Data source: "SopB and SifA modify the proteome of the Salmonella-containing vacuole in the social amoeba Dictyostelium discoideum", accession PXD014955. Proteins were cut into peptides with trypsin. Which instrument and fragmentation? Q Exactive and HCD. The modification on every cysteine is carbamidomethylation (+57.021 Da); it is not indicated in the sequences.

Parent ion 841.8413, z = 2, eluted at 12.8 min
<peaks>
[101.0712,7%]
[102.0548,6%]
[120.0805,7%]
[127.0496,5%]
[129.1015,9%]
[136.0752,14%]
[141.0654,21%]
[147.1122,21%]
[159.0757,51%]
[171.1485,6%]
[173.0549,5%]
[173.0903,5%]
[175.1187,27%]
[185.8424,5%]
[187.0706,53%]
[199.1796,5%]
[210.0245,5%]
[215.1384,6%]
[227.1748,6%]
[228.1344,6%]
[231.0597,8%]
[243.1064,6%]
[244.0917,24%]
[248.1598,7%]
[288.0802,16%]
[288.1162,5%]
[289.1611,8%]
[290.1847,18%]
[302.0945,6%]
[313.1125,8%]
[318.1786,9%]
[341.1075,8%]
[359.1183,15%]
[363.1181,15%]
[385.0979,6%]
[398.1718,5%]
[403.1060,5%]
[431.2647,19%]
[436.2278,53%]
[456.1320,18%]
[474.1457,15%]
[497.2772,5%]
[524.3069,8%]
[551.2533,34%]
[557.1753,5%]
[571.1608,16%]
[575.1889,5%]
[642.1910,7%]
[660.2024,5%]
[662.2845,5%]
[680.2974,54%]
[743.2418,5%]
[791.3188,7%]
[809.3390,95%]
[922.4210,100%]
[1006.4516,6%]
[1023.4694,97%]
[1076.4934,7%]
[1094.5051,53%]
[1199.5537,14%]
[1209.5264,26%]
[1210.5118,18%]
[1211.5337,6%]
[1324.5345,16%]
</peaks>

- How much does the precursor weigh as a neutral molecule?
  M = (m/z − 1.00728) × 2 = 1681.668 Da.

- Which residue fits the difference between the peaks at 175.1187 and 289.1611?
  The difference is 114.0424, which corresponds to asparagine (N), residue mass 114.0429.

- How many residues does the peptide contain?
  The peptide has 15 residues.

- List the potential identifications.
  GEGDDDATLEEDFNR
Confidence: almost certain, 99%

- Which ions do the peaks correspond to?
  imm E 102.05 | imm F 120.08 | a2 159.08 | internal GD 173.05 | internal AT 173.09 | y1 175.12 | b2 187.07 | internal TL 215.14 | internal DD 231.06 | b3 244.09 | internal GDD 288.08 | internal DAT 288.12 | y2 289.16 | internal EGD 302.09 | b4-H2O 341.11 | b4 359.12 | internal GDDD 403.11 | y3 436.23 | b5-H2O 456.13 | b5 474.15 | y4 551.25 | b6-H2O 571.16 | b7-H2O 642.19 | b7 660.20 | y5-H2O 662.28 | y5 680.30 | b8-H2O 743.24 | y6 809.34 | y7 922.42 | y8-NH3 1006.45 | y8 1023.47 | y9-H2O 1076.49 | y9 1094.51 | y10 1209.53

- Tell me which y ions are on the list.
  y1, y2, y3, y4, y5, y6, y7, y8, y9 and y10.